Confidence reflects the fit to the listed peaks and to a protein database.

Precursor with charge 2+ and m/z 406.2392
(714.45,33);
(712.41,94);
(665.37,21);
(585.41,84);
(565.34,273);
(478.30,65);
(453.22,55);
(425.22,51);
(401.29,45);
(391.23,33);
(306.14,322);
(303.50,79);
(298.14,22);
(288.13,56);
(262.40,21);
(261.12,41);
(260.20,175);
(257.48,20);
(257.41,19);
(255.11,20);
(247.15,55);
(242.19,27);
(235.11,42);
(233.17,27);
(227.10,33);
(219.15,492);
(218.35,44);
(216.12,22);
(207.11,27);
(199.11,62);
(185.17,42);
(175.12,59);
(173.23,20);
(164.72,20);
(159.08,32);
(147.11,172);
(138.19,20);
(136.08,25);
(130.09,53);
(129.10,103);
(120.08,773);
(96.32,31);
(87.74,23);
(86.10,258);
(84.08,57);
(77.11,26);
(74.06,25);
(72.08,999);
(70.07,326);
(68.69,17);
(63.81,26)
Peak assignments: 147.11 [y1] | 260.20 [y2] | 478.30 [y4] | 565.34 [y5] | 712.41 [y6] | 247.15 [b2] | 665.37 [b6] | 129.10 [y1-H2O] | 130.09 [y1-NH3] | 242.19 [y2-H2O] | 219.15 [a2] | 159.08 [internal-SA] | 207.11 [internal-FS-CO] | 235.11 [internal-FS] | 288.13 [internal-FSA-H2O] | 306.14 [internal-FSA] | 453.22 [internal-FSAF] | 72.08 [imm V] | 84.08 [imm K-NH3] | 86.10 [imm L/I] | 120.08 [imm F]
First choice: VFSAFIK (near certain)
Formula: C41H62N8O9
Explained intensity: 76%
Bonds covered: 5 of 6
Source protein: Actin-related protein 2/3 complex subunit (Arpc1, O97182)
Protein positions: 172-178
Taxon: Drosophila melanogaster
Residues the ladder does not order: A4-F5

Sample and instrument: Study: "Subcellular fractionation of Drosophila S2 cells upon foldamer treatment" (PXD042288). Taxon: Drosophila melanogaster. Conditions of this sample: material: cultured cells; medium: Schneider's Drosophila medium; time: 48 h. For digestion, trypsin was used. The spectra come from Q Exactive HF, and fragmentation was by HCD.